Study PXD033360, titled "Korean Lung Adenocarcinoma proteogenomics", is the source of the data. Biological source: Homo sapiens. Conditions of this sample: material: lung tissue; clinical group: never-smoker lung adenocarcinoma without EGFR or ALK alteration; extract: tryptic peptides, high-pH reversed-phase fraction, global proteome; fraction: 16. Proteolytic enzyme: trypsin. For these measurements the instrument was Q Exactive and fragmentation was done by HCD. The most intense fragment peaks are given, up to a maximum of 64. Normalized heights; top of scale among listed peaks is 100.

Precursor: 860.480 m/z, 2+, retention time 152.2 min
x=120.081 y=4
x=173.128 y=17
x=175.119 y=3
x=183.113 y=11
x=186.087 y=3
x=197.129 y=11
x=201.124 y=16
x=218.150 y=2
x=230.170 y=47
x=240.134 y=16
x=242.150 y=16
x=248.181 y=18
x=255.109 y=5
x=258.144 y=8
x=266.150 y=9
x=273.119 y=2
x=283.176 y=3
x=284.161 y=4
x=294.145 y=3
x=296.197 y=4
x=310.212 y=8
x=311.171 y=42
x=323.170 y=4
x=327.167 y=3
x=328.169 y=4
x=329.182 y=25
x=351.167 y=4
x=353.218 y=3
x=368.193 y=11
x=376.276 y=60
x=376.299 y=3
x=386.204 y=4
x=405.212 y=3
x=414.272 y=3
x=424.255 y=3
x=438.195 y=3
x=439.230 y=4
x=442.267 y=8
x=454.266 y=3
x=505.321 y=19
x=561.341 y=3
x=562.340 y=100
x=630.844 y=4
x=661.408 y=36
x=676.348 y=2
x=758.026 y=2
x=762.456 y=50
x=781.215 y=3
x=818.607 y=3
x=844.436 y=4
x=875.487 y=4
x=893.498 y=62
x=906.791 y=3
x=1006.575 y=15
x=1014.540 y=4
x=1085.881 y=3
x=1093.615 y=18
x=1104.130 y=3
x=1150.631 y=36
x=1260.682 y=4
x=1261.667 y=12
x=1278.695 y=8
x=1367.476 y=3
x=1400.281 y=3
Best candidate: GALSLQGSIMTVGEK(+229.16)
Certainty: 99%
Mods: a TMT 6/10/11-plex tag on K15 | Formula: C71[13C]4H131N18[15N]O24S | Calculated monoisotopic mass: 1718.9440 Da | Explained intensity: 81% | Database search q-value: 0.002 | Order not shown by the fragments: G1-L3
Ion assignments: 173.13: LS-28 internal | 183.11: LS-18 internal | 186.09: QG internal | 201.12: LS internal | 230.17: tag ion | 240.13: GSI-18 internal | 242.15: b3 | 255.11: QGS-18 internal | 258.14: GSI internal | 273.12: QGS internal | 311.17: b4-18 | 329.18: b4 | 376.28: y1 | 386.20: SLQG internal | 414.27: a5 | 424.26: b5-18 | 442.27: b5 | 505.32: y2 | 562.34: y3 | 630.84: y10-18^2 | 661.41: y4 | 762.46: y5 | 875.49: y6-18 | 893.50: y6 | 1006.58: y7 | 1093.62: y8 | 1150.63: y9 | 1260.68: y10-18 | 1261.67: y10-17 | 1278.70: y10